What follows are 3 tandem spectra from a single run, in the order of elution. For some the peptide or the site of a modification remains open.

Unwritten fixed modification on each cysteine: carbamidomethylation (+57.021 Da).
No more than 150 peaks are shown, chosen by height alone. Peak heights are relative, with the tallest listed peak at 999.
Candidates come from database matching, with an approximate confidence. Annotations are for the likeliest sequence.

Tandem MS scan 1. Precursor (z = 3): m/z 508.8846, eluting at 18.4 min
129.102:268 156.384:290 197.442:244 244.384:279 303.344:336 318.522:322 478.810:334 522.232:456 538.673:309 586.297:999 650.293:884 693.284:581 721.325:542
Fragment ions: y4 522.23, y6-CH4SO 586.30, y6 650.29, y7 721.33
Sequence: KEEECQAGAAEM(+15.99)R
Reliability: 90%
Elemental formula: C58H97N19O25S2
Protein: CDK5 regulatory subunit-associated protein 3 (CDK5RAP3, Q96JB5)
Taxon: Homo sapiens

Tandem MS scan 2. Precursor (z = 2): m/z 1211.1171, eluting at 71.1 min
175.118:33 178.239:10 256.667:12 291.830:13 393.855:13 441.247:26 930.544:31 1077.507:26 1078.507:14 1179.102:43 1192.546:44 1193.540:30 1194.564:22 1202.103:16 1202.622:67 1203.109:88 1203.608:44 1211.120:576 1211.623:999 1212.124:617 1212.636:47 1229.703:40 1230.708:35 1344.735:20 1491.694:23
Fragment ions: y1 175.12, y4-NH3 441.25, y8 930.54, b10 1077.51, b10 isotope 1078.51, b11 1192.55, b11 isotope 1193.54, prec-H2O^2 1202.10, prec-NH3^2 1202.62, prec^2 1211.12, prec^2 isotope 1211.62, prec^2 2nd isotope 1212.12, y11 1229.70, y11 isotope 1230.71, y12 1344.74, b14 1491.69
Sequence: MNLGVGAYRDDNGKPYVLPSVR
Reliability: 60%

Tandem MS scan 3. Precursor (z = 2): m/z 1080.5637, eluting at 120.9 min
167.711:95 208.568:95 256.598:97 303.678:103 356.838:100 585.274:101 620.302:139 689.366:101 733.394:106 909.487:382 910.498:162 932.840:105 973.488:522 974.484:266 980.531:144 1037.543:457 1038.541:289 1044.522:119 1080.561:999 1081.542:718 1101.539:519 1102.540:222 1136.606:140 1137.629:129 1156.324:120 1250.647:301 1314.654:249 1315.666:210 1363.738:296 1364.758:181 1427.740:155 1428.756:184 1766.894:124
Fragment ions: b6 620.30, y10-CH4SO 909.49, y10-CH4SO isotope 910.50, y10 973.49, y10 isotope 974.48, y12-CH4SO 1037.54, y12-CH4SO isotope 1038.54, y11 1044.52, prec^2 1080.56, y12 1101.54, y12 isotope 1102.54, y13-CH4SO 1136.61, y14 1314.65, y14 isotope 1315.67, y15-CH4SO 1363.74, y15 1427.74
Sequence: SNFSLAILNVGAPAAGM(+15.99)NAAVR
Reliability: 90%
Elemental formula: C93H154N28O29S
Protein: ATP-dependent 6-phosphofructokinase, liver type (PFKL, P17858)
Taxon: Homo sapiens

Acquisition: The sample under study is from Homo sapiens. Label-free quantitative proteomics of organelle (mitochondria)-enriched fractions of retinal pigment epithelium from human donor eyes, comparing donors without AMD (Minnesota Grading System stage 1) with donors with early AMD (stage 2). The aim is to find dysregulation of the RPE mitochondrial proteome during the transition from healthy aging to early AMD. Sample details: material: retinal pigment epithelium, organelle-enriched fraction; clinical group: early AMD (Minnesota Grading System stage 2). Peptides were generated by digestion with trypsin. Instrument | Orbitrap Fusion Lumos.